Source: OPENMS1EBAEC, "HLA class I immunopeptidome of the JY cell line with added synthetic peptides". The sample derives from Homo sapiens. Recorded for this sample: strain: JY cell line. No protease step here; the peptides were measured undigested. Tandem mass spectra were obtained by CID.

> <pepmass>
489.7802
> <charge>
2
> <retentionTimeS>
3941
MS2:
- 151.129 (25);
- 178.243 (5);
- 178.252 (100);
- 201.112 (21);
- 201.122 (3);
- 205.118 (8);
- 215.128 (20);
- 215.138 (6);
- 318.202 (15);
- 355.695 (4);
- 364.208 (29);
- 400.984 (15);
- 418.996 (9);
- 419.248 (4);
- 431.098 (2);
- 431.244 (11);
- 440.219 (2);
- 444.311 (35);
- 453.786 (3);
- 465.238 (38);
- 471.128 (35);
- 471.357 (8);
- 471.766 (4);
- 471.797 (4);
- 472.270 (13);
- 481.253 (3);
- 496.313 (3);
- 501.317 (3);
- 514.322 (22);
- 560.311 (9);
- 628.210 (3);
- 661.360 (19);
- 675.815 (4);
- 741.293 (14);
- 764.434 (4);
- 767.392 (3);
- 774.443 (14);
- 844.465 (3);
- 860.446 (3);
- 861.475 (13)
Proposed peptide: LTIVSM[Oxidation]LSV (0.75); else VLTTVM[Oxidation]ISV (0.20)
Different peptides fit this precursor.
Interpreted peaks for the first candidate: y2 205.118; b2 215.138; y3 318.202; y4 465.238; b5-H2O 496.313; b5 514.322; b6 661.360; b7 774.443; b8 861.475